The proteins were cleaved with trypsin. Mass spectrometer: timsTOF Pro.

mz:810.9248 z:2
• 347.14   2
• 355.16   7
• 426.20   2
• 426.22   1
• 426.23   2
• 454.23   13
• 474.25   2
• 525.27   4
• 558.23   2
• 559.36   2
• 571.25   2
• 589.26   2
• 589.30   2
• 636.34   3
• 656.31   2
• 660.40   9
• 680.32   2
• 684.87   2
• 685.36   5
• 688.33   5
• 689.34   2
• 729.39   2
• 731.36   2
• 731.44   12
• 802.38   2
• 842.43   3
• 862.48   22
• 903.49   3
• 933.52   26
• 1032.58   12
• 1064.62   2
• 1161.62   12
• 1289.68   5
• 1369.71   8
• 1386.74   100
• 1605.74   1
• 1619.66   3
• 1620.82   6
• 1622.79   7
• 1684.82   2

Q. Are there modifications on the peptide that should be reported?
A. Negative.

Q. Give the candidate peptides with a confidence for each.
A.
1) YAPQEVAMATVTALR (prob. 99%)

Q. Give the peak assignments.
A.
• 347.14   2 n/a
• 355.16   7 PQE internal
• 426.20   2 APQE internal
• 426.22   1 n/a
• 426.23   2 n/a
• 454.23   13 PQEV internal
• 474.25   2 n/a
• 525.27   4 PQEVA internal
• 558.23   2 n/a
• 559.36   2 y(5)
• 571.25   2 b(5)-H2O
• 589.26   2 b(5)
• 589.30   2 n/a
• 636.34   3 y(12)-H2O 2+
• 656.31   2 n/a
• 660.40   9 y(6)
• 680.32   2 n/a
• 684.87   2 y(13)-H2O 2+
• 685.36   5 y(13)-NH3 2+
• 688.33   5 b(6)
• 689.34   2 n/a
• 729.39   2 y(14) 2+
• 731.36   2 n/a
• 731.44   12 y(7)
• 802.38   2 n/a
• 842.43   3 n/a
• 862.48   22 y(8)
• 903.49   3 n/a
• 933.52   26 y(9)
• 1032.58   12 y(10)
• 1064.62   2 n/a
• 1161.62   12 y(11)
• 1289.68   5 y(12)
• 1369.71   8 y(13)-NH3
• 1386.74   100 y(13)
• 1605.74   1 n/a
• 1619.66   3 n/a
• 1620.82   6 n/a
• 1622.79   7 n/a
• 1684.82   2 n/a